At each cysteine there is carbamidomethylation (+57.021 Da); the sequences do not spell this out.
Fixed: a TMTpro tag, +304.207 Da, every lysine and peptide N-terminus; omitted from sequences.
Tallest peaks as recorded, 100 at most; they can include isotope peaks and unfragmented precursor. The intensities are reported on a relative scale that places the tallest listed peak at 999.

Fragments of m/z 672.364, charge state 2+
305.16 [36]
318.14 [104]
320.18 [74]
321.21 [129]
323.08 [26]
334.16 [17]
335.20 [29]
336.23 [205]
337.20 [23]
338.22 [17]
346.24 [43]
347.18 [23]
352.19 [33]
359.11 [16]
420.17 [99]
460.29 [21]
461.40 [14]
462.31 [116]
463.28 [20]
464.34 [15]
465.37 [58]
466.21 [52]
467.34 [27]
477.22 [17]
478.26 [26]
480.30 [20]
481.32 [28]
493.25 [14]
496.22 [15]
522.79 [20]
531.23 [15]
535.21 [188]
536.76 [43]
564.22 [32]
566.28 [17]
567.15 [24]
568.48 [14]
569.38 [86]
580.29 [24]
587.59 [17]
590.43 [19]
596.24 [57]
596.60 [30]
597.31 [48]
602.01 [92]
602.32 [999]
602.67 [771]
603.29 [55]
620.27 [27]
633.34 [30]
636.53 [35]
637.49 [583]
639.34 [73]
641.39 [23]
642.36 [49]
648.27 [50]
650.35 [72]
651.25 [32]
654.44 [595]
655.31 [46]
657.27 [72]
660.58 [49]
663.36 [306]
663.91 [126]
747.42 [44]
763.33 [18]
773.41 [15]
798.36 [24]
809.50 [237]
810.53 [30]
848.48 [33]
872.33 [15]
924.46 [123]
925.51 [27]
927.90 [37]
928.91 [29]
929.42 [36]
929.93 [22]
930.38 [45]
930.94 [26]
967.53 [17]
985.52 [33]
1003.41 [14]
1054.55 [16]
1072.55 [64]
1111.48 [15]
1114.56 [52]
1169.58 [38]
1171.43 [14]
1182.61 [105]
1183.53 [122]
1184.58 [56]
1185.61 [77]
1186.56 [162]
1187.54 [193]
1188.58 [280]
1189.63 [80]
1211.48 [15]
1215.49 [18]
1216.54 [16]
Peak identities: b1+ at 420.17, y4-H2O+ at 478.26, b2+ at 535.21, y5-NH3+ at 580.29, a3+ at 620.27, b3+ at 648.27, parent-H2O++ at 663.36, b4+ at 747.42, y7+ at 809.50, y7+ iso1 at 810.53, b5+ at 848.48, y8+ at 924.46, y8+ iso1 at 925.51, b6+ at 985.52, b7+ at 1072.55, b8+ at 1169.58
Call: DDLVTHSPR
Conf.: almost certain
Alternative assignments: none in contention
Elemental formula: C51[13C]7H95N15[15N]2O19
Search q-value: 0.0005
Source protein: Beta-lactamase (KY5_5681c, A0A291QG68)
Location: 113-121
Species: Streptomyces formicae
Observed mass: 1342.713 Da
Order taken from the database: none

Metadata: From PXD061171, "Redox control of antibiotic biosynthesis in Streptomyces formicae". Sample species: Streptomyces formicae. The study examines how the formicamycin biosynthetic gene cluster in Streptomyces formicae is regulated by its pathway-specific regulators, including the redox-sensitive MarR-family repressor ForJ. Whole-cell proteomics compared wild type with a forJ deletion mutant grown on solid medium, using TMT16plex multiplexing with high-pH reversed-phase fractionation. Recorded for this sample: material: whole-cell biomass; medium: SFM agar; time: 5 days growth. Cleavage enzyme: trypsin. The instrument in this experiment was Orbitrap Eclipse; ions were fragmented by CID. The fragment scans are low resolution (about ±0.5 m/z).